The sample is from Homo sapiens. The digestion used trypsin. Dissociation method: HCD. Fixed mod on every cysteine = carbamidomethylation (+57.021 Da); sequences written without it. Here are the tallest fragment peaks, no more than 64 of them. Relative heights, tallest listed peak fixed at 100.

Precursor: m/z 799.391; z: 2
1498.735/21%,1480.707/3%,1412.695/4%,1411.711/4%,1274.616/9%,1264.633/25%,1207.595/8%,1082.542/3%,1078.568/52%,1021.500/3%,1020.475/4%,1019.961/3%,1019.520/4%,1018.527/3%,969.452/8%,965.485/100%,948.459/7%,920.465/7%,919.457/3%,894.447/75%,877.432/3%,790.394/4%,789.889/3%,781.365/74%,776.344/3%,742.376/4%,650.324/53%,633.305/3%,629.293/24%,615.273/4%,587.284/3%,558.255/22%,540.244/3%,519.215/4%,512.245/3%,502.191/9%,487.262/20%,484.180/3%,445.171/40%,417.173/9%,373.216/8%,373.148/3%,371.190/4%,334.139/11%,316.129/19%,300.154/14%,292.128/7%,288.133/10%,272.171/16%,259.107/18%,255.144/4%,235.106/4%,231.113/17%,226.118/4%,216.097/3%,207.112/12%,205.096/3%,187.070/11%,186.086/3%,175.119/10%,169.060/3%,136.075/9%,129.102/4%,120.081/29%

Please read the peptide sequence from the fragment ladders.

Precursor (2+) at m/z 799.391: neutral mass 1596.767 Da.

y series, reading in from the C-terminus, initial value water plus a proton (19.018):
y1 175.119: +156.101 = R
y2 272.171: +97.052 = P
y3 373.216: +101.045 = T
y4 487.262: +114.046 = N
y5 650.324: +163.062 = Y
y6 781.365: +131.041 = M
y7 894.447: +113.082 = L/I
y8 965.485: +71.038 = A
y9 1078.568: +113.083 = L/I
y ion 1264.633: +186.065 = a gap, perhaps W, or A + D, or E + G
y ion 1411.711: +147.078 = F
y ion 1498.735: +87.024 = S
From the last y ion to the whole peptide (MH+): 99.04 = G with the terminal +42.01

b ions in order from the N-terminus, measured from a proton (1.007):
b ion 187.070: +186.063 = a gap, perhaps W, or A + D, or E + G
b ion 334.139: +147.069 = F

These steps get as far as (ac)-GSF(186.065 Da)LALMYNTPR, leaving the gaps open. I and L are not distinguished.

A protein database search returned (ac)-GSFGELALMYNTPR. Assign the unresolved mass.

GE accounts for the 186.065 gap (calc. 186.064).
Total: 1596.761 Da calculated, 1596.767 Da from the precursor.

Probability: 90%
Fragment assignments: 120.081 = imm F, 136.075 = imm Y, 169.060 = b2-H2O, 175.119 = y1, 187.070 = b2, 205.096 = int. FG, 207.112 = int. SF-CO, 216.097 = int. NT, 235.106 = int. SF, 255.144 = y2-NH3, 272.171 = y2, 292.128 = int. SFG, 300.154 = int. GEL, 316.129 = b3-H2O, 334.139 = b3, 371.190 = int. GELA, 373.148 = b4-H2O, 373.216 = y3, 487.262 = y4, 502.191 = b5-H2O, 615.273 = b6-H2O, 650.324 = y5, 781.365 = y6, 894.447 = y7, 965.485 = y8, 1078.568 = y9, 1264.633 = y11, 1411.711 = y12, 1498.735 = y13